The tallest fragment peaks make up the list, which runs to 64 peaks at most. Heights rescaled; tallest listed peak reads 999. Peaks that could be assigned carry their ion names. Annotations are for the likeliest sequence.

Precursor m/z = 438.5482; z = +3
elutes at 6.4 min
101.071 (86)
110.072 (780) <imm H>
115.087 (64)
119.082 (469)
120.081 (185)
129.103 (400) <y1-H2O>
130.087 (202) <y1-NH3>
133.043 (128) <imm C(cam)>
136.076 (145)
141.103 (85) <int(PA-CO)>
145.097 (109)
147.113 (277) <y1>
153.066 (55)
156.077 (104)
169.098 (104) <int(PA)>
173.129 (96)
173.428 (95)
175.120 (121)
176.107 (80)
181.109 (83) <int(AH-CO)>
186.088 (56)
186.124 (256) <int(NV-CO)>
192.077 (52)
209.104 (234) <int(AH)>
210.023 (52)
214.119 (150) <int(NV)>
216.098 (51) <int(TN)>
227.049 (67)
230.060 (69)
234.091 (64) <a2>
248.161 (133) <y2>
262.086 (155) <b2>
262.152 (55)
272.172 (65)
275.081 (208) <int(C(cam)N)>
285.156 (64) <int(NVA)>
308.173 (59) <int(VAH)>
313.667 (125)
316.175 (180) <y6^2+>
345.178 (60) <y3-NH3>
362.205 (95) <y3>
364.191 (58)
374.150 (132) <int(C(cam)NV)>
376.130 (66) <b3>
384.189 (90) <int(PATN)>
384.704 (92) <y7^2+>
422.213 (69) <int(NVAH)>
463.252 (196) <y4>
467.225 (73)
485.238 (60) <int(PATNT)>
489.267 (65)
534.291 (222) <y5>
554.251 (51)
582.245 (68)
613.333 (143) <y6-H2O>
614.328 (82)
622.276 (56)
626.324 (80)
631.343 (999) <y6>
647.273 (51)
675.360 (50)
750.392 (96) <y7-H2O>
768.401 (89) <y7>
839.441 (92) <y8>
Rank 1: TC(cam)NVAHPATNTK (very high)
PTMs: carbamidomethylation on C2
Elemental formula: C53H88N18O19S
Bonds covered: 10 of 11
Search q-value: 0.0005
Peptide ends: one end was not made by the enzyme
Stretches of unproven order: T1-C2

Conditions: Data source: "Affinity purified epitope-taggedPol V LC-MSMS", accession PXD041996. Taxon: Arabidopsis thaliana. Anti-FLAG affinity purification of Pol V from T87 cells, anion exchange, filter-aided urea/IAA processing, trypsin digestion; C18 nanoLC 60 min gradient, Q Exactive data-dependent top 10 HCD. The sample: strain: T87 cell line; material: cultured cells; genotype: stably expressing 3xFLAG-10xHis-NRPE1 and GFP; extract: anti-FLAG affinity purified Pol V complex; medium: JPL3 medium. Digestion was done with trypsin. Fragmentation was carried out by HCD, with Q Exactive as the instrument.